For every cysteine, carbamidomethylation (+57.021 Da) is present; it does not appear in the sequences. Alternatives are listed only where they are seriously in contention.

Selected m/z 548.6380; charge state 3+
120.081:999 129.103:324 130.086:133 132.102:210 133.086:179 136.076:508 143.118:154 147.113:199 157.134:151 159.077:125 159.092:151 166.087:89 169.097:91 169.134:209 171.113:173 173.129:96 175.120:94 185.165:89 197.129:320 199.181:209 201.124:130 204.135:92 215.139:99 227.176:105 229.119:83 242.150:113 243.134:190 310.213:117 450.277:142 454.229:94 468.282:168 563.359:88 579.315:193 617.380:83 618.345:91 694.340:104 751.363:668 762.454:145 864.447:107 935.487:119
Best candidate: LGTPVLQALGDGDFIK (confidence 0.99)
Modifications: none | Formula: C75H122N18O23 | Calculated mass: 1642.8930 Da | Precursor mass error: -0.5 ppm | Matched intensity: 61% | Bonds covered: 9 of 15 | From protein: Phosphoenolpyruvate carboxykinase [GTP], mitochondrial (Pck2, Q8BH04) | Protein positions: 194-209 | Taxon: Mus musculus | Residues whose order the peaks leave open: L1-G2, T3-V5, L6-Q7, G12-D13, F14-I15
Fragment ions: y1+ +K = 147.113 | y3++ +FI = 204.135 | y5+ +GD = 579.315 | y6+ +D = 694.340 | y7+ +G = 751.363 | y8+ +L = 864.447 | y9+ +A = 935.487 | b2+ +LG = 171.113 | b5+ +TPV = 468.282 | y1-H2O+ = 129.103 | y1-NH3+ = 130.086 | b6-H2O+ = 563.359 | b8-H2O+ = 762.454 | a2+ = 143.118 | GT internal = 159.077 | PV-CO internal = 169.134 | PV internal = 197.129 | LQ internal = 242.150 | PVL internal = 310.213 | immonium F = 120.081

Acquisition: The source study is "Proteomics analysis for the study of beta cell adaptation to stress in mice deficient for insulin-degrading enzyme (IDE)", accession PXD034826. The sample comes from Mus musculus. The protease used was trypsin. Instrument of acquisition: timsTOF. Processing: isotope clusters collapsed and converted to charge 1; other peaks left as measured.